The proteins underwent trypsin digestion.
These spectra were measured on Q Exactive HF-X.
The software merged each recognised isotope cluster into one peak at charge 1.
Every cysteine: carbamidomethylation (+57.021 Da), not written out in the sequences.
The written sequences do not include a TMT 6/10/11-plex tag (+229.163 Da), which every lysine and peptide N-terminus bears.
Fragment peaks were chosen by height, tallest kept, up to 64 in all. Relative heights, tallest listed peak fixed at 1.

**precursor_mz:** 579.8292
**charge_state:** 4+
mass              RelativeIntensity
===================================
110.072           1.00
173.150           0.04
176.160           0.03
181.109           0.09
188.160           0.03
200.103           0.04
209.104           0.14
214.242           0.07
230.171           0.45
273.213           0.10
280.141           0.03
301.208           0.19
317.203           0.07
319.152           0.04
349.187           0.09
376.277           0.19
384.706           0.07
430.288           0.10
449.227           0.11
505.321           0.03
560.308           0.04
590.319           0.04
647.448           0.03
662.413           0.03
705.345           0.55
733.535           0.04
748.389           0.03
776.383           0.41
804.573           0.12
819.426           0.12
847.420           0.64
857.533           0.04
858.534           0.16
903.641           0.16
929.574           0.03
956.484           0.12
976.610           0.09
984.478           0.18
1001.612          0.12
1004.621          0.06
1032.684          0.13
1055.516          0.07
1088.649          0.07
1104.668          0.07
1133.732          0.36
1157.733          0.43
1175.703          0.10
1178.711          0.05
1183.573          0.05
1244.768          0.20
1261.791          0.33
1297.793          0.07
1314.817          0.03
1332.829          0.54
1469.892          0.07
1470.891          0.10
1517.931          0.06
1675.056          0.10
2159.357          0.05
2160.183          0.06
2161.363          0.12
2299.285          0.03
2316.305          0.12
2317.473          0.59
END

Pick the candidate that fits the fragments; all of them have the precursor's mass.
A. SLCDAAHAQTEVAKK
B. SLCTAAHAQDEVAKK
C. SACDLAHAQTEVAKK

Select A (SLCDAAHAQTEVAKK).

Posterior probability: 99%
Peak identities:
110.072	imm. H
181.109	int(AH-CO)
200.103	int(AQ)
209.104	int(AH)
230.171	tag ion
280.141	int(AAH)
317.203	b1
376.277	y1
430.288	b2
590.319	b3
705.345	b4
733.535	y2
748.389	a5
776.383	b5
804.573	y3
819.426	a6
847.420	b6
903.641	y4
956.484	a7
984.478	b7
1032.684	y5
1055.516	b8
1133.732	y6
1183.573	b9
1244.768	y7-NH3
1261.791	y7
1314.817	y8-H2O
1332.829	y8
1469.892	y9
1470.891	y9 iso1
2316.305	precursor